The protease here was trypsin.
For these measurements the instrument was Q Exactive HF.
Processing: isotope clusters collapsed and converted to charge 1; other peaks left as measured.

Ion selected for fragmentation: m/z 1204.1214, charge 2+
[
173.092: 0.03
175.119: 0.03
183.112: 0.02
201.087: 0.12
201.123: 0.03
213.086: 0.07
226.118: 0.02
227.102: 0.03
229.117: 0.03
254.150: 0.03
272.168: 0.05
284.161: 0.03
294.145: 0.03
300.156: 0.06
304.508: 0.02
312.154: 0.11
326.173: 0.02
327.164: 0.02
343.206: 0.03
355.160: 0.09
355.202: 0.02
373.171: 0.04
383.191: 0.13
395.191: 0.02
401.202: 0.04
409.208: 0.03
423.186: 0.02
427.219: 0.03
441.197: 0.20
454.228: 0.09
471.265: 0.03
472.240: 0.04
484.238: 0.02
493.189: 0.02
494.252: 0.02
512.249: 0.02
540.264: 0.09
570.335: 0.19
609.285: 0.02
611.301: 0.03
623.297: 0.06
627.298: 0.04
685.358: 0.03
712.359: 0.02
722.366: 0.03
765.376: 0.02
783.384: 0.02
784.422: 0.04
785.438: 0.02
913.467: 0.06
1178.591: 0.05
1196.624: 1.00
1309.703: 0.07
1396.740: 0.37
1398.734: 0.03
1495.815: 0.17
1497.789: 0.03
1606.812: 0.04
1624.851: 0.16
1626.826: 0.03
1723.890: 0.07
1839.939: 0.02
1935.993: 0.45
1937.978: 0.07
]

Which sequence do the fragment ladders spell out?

The neutral mass of the precursor (m/z 1204.1214, 2+) is 2406.228 Da.

The y ladder begins at 19.018 (water plus a proton) and is read from the C-terminus:
y1 175.119: +156.101 = R
y2 272.168: +97.049 = P
y3 343.206: +71.038 = A
y4 471.265: +128.059 = Q
y5 570.335: +99.070 = V
y6 685.358: +115.023 = D
y7 784.422: +99.064 = V
y8 913.467: +129.045 = E
y? 1196.624: +283.157 = unidentified residues
y? 1309.703: +113.079 = L/I
y? 1396.740: +87.037 = S
y? 1495.815: +99.075 = V
y? 1624.851: +129.036 = E
y? 1935.993: +311.142 = unidentified residues
MH+ - last y ion: 471.24 = unidentified residues

b-ion ladder, read starting at the N-terminus, from a single proton (1.007):
b2 201.087: +200.080 = perhaps A + E, or C + P (order unknown)
b3 300.156: +99.069 = V
b4 401.202: +101.046 = T
b5 472.240: +71.038 = A
b? 783.384: +311.144 = unidentified residues

So far the sequence reads {200.080}VTA{311.144}EVSL{283.157}EVDVQAPR, with masses in place of the unread parts. Mass does not tell L from I, so L stands for either.

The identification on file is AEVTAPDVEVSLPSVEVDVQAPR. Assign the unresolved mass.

Gap 200.080 -> AE (200.080)
Gap 311.144 -> PDV (311.148)
Gap 283.157 -> PSV (283.153)
The peptide's calculated mass is 2406.228 Da.

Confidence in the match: high, 99%
Peak identities: 175.119 = y1, 272.168 = y2, 343.206 = y3, 471.265 = y4, 570.335 = y5, 685.358 = y6, 784.422 = y7, 913.467 = y8, 1196.624 = y11, 1309.703 = y12, 1396.740 = y13, 1495.815 = y14, 1624.851 = y15, 1723.890 = y16, 1935.993 = y18, 201.087 = b2, 300.156 = b3, 401.202 = b4, 472.240 = b5, 783.384 = b8, 1606.812 = y15-H2O, 383.191 = b4-H2O, 454.228 = b5-H2O, 765.376 = b8-H2O, 173.092 = a2, 183.112 = int(VT-H2O), 201.123 = int(VT), 213.086 = int(PD), 229.117 = int(EV), 284.161 = int(PSV), 312.154 = int(PDV), 441.197 = int(PDVE), 540.264 = int(PDVEV), 627.298 = int(PDVEVS)